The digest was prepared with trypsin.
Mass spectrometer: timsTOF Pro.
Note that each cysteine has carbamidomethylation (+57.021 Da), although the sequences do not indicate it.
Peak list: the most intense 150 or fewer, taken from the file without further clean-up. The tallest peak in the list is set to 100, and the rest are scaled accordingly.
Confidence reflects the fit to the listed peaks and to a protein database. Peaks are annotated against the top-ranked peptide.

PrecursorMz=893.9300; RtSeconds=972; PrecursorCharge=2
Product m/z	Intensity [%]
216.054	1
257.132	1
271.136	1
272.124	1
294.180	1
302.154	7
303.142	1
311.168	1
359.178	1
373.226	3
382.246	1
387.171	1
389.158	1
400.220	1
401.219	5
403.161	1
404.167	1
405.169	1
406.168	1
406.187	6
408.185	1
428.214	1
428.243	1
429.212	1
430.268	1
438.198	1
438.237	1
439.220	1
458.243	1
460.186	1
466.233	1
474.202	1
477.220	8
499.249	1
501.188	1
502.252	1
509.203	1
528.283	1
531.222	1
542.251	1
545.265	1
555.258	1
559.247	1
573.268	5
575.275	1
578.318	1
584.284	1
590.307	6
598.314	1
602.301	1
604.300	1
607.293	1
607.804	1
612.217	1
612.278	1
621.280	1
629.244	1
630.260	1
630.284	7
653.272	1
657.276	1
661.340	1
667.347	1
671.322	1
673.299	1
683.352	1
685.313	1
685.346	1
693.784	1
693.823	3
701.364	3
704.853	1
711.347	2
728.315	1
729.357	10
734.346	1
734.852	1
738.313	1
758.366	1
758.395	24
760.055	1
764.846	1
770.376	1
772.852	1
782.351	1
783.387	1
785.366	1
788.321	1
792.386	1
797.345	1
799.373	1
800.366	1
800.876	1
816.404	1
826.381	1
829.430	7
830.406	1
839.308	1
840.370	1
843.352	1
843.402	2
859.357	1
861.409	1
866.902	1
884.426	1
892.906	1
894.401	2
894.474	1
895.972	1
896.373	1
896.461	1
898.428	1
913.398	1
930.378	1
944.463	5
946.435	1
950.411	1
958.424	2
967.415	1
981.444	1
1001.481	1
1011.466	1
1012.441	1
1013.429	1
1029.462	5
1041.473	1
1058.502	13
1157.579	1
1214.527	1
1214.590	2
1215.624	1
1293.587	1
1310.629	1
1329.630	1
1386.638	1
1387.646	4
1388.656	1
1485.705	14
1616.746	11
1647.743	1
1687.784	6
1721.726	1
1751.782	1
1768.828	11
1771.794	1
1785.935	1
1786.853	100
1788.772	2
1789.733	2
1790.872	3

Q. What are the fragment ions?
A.
  406.187 y3 +CAR
  477.220 y4 +A
  590.307 y5 +L
  661.340 y6 +A
  758.395 y7 +P
  829.430 y8 +A
  944.463 y9 +D
  1058.502 y10 +N
  1157.579 y11 +V
  1214.590 y12 +G
  607.804 y12++
  1329.630 y13 +D
  1386.638 y14 +G
  693.823 y14++
  1485.705 y15 +V
  1616.746 y16 +M
  1687.784 y17 +A
  302.154 b3 +VAM
  401.219 b4 +V
  458.243 b5 +G
  573.268 b6 +D
  630.284 b7 +G
  729.357 b8 +V
  843.402 b9 +N
  958.424 b10 +D
  1029.462 b11 +A
  1310.629 b14 +PAL
  389.158 y3-NH3
  1041.473 y10-NH3
  685.313 y14-NH3++
  734.346 y15-H2O++
  734.852 y15-NH3++
  800.366 y16-NH3++
  555.258 b6-H2O
  612.278 b7-H2O
  711.347 b8-H2O
  826.381 b9-NH3
  1011.466 b11-H2O
  1012.441 b11-NH3
  373.226 a4
  701.364 a8
  1786.853 precursor
  272.124 int(VGD)
  403.161 int(MVGD)
  584.284 int(PALACA)

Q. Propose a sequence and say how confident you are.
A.
#1 VAMVGDGVNDAPALACAR (confidence 0.99)

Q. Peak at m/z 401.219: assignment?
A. m/z 401.219 is b4: the first 4 residues (VAMV), charge 1+.